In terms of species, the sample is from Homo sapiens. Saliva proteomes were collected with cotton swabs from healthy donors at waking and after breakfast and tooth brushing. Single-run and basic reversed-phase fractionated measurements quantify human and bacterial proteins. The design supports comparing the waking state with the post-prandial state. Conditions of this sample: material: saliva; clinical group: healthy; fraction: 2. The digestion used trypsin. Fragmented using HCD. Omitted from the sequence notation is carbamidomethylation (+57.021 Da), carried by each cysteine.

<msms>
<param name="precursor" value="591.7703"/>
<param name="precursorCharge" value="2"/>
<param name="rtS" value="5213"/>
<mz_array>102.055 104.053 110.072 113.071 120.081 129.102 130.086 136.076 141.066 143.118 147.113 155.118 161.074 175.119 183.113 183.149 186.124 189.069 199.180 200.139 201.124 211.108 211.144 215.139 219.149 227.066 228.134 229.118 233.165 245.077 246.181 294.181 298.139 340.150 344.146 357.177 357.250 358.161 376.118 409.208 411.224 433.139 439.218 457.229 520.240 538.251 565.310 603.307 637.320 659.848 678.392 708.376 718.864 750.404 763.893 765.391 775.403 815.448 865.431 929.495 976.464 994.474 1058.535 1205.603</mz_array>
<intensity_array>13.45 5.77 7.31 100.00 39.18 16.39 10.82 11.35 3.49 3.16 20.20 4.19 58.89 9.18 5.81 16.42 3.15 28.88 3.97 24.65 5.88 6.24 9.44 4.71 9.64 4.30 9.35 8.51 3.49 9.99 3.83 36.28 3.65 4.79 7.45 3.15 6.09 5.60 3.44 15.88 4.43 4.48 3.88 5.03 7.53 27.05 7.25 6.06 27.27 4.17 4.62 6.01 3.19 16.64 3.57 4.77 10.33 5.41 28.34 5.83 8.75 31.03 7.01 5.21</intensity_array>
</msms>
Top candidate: GMQ(deam)DLVEDFK (prob. 0.99)
Elemental formula: C51H79N11O19S
Monoisotopic mass: 1181.5274 Da
Explained intensity: 56%
Neutral mass: 1181.526 Da
Stretches of unproven order: G1-M2
Matched peaks: 102.055 is imm E; 104.053 is imm M; 120.081 is imm F; 129.102 is y1-H2O; 130.086 is y1-NH3; 147.113 is y1; 161.074 is a2; 189.069 is b2; 201.124 is internal-DL-CO; 229.118 is internal-DL; 245.077 is internal-Q(deam)D; 294.181 is y2; 344.146 is internal-VED; 358.161 is internal-Q(deam)DL; 376.118 is internal-MQ(deam)D; 409.208 is y3; 433.139 is b4; 457.229 is internal-Q(deam)DLV; 520.240 is y4-H2O; 538.251 is y4; 637.320 is y5; 750.404 is y6; 865.431 is y7; 976.464 is y8-H2O; 994.474 is y8